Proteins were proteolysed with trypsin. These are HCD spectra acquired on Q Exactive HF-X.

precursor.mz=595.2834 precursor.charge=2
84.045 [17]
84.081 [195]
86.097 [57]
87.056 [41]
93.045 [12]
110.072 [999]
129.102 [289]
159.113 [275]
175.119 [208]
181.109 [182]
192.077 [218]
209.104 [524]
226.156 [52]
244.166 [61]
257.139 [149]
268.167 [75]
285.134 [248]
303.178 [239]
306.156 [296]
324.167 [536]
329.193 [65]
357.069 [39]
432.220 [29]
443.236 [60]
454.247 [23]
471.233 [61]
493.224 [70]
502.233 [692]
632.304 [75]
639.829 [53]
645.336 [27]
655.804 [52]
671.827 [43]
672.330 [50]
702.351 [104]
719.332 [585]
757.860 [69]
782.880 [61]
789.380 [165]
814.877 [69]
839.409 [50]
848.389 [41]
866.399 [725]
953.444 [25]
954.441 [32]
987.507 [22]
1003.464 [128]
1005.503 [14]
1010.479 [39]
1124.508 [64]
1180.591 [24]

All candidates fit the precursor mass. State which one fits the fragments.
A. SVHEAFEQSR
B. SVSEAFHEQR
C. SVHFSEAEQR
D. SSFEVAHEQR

Choice C (SVHFSEAEQR). Ion matches (b and y): 5 for A, 5 for B, 10 for C and 3 for D.

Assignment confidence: near certain, 99%
Explained peaks:
immonium E-H2O	84.045
immonium H	110.072
a2	159.113
y1	175.119
int(HF-CO)	257.139
int(HF)	285.134
y2	303.178
b3-H2O	306.156
b3	324.167
y3	432.220
b4	471.233
y8-H2O^2	493.224
y8^2	502.233
y5	632.304
y6	719.332
y7-H2O	848.389
y7	866.399
y8	1003.464
Probable co-eluting peptide: AHPAVWNGNHGTTNPGR (3+), giving b2 209.104, y3 329.193, y4 443.236, y6 645.336, y7 702.351, y8 839.409, y10 1010.479